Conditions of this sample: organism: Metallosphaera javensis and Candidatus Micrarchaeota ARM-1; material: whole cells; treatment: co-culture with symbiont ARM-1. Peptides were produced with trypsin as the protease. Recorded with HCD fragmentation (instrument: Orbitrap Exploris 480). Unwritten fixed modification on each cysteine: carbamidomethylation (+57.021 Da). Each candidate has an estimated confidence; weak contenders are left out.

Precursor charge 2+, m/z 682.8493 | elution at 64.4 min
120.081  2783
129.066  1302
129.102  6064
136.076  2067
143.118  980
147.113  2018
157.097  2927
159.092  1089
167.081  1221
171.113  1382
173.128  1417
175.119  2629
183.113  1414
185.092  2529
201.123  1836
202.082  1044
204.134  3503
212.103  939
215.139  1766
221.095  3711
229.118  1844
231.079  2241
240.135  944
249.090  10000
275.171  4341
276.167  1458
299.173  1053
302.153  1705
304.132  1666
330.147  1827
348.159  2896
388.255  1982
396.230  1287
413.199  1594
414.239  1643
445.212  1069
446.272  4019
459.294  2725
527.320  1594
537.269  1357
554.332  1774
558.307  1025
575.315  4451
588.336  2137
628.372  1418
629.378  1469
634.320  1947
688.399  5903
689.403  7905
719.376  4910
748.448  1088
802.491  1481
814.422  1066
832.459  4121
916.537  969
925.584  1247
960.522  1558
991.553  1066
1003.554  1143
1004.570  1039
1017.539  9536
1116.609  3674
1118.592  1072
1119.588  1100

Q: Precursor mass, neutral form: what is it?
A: By the relation M = (m/z − 1.00728) × 2, M is 1363.684 Da.

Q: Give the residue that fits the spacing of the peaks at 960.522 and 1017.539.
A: The residue matching the gap of 57.017 is glycine (G), residue mass 57.021.

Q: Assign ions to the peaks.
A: 147.113 (y1 +K), 204.134 (y2 +G), 275.171 (y3 +A), 388.255 (y4 +I), 459.294 (y5 +A), 588.336 (y6 +E), 719.376 (y7 +M), 832.459 (y8 +I), 960.522 (y9 +Q), 1017.539 (y10 +G), 1116.609 (y11 +V), 249.090 (b2 +M[Oxidation]T), 348.159 (b3 +V), 129.102 (y1-H2O), 185.092 (b2-CH4SO), 231.079 (b2-H2O), 330.147 (b3-H2O), 221.095 (a2), 299.173 (int. GQI), 445.212 (int. IMEA)

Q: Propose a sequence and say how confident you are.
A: M[Oxidation]TVGQIMEAIAGK (firm)

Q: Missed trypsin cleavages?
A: No, none.

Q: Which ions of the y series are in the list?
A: y1, y2, y3, y4, y5, y6, y7, y8, y9, y10 and y11.